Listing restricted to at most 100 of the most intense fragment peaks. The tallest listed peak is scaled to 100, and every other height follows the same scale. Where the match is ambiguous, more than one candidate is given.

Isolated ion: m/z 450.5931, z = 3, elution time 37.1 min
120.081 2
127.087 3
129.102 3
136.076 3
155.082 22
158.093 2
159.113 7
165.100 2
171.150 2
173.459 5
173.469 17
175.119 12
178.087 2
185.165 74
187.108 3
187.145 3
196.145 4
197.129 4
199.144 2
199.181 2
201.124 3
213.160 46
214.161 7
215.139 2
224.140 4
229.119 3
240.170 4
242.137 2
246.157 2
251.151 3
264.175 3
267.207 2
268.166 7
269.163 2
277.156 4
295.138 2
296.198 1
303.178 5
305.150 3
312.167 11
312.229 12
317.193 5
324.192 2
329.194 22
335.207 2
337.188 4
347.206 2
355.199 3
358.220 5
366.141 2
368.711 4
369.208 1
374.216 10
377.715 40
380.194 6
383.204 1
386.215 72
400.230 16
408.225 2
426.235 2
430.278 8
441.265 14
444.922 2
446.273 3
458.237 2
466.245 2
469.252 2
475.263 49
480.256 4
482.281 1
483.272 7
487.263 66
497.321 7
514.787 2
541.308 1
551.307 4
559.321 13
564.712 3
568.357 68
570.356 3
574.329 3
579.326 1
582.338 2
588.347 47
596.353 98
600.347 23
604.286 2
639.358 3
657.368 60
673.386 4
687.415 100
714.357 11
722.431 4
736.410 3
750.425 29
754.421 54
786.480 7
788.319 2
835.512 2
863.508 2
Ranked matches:
1) RASAPLPGLSAPGR 99%
Mods: none; Elemental formula: C58H100N20O17; Precursor error: -0.0 ppm; Backbone bonds with an ion: 10 of 13; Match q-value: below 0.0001; Order taken from the database: R1-S3, P12-G13
Ion assignments: 127.087 = int(PG-28), 155.082 = int(PG), 158.093 = b3^2, 165.100 = y3^2, 175.119 = y1, 201.124 = int(LS), 242.137 = b5^2, 268.166 = int(LPG), 312.167 = y3-17, 329.194 = y3, 347.206 = b7^2, 355.199 = int(PGLS), 358.220 = a4, 368.711 = y8-18^2, 377.715 = y8^2, 383.204 = y4-17, 386.215 = b4, 400.230 = y4, 426.235 = int(PGLSA), 444.922 = precursor-17^3, 466.245 = b5-17, 469.252 = y5-18, 483.272 = b5, 487.263 = y5, 551.307 = b12-17^2, 568.357 = a6, 579.326 = b6-17, 582.338 = y6-18, 596.353 = b6, 600.347 = y6, 639.358 = y7-18, 657.368 = y7, 722.431 = a8, 736.410 = y8-18, 750.425 = b8, 754.421 = y8, 835.512 = a9, 863.508 = b9
Likely also present: LVVITAGAR/2 at m/z 450.29, with 213.160 = b2, 246.157 = y2, 303.178 = y3, 312.229 = b3, 374.216 = y4, 475.263 = y5, 588.347 = y6, 687.415 = y7, 786.480 = y8

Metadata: The sample analysed here came from Sus scrofa. The sample: material: vocal fold; treatment: native (not decellularized). Peptides were produced with trypsin as the protease. What were the spectra measured on? Orbitrap Fusion.